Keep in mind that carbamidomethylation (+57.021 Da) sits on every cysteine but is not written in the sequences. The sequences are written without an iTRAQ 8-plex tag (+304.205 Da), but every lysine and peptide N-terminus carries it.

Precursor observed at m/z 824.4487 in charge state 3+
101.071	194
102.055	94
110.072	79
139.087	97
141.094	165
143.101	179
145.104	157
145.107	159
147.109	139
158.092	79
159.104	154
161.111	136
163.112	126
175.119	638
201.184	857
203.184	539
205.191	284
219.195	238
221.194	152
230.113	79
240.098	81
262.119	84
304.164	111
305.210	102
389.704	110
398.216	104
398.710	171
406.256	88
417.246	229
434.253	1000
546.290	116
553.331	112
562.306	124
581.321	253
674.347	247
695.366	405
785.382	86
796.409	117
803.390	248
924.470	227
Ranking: {"EFNTQLAQKEQELER": "firm"}
Modifications: only the fixed ones | Share of listed intensity explained: 53% | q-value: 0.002 | Protein: Golgin subfamily A member 4 (Golga4, Q5U4E6) | Position in protein: 2032-2046 | Observed mass: 2470.324 Da | Order not shown by the fragments: L6-K9
Peak identities:
101.071	194 [Imm-Q]
102.055	94 [Imm-E]
110.072	79 [?]
139.087	97 [?]
141.094	165 [?]
143.101	179 [?]
145.104	157 [?]
145.107	159 [?]
147.109	139 [?]
158.092	79 [y1-NH3]
159.104	154 [?]
161.111	136 [?]
163.112	126 [?]
175.119	638 [y1]
201.184	857 [?]
203.184	539 [?]
205.191	284 [?]
219.195	238 [?]
221.194	152 [?]
230.113	79 [int. TQ]
240.098	81 [?]
262.119	84 [int. FN]
304.164	111 [y2]
305.210	102 [whole tag]
389.704	110 [?]
398.216	104 [?]
398.710	171 [?]
406.256	88 [a1]
417.246	229 [y3]
434.253	1000 [b1]
546.290	116 [y4]
553.331	112 [a2]
562.306	124 [?]
581.321	253 [b2]
674.347	247 [y5]
695.366	405 [b3]
785.382	86 [y6-H2O]
796.409	117 [b4]
803.390	248 [y6]
924.470	227 [b5]

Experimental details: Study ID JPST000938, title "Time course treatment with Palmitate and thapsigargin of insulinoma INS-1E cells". The sample analysed here came from Rattus rattus. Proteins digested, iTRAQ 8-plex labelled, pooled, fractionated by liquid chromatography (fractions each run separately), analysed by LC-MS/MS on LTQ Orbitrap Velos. Sample conditions: material: INS-1E insulinoma cells; strain: INS-1E. Proteins were subjected to digestion with trypsin. Measured on LTQ Orbitrap Velos (HCD).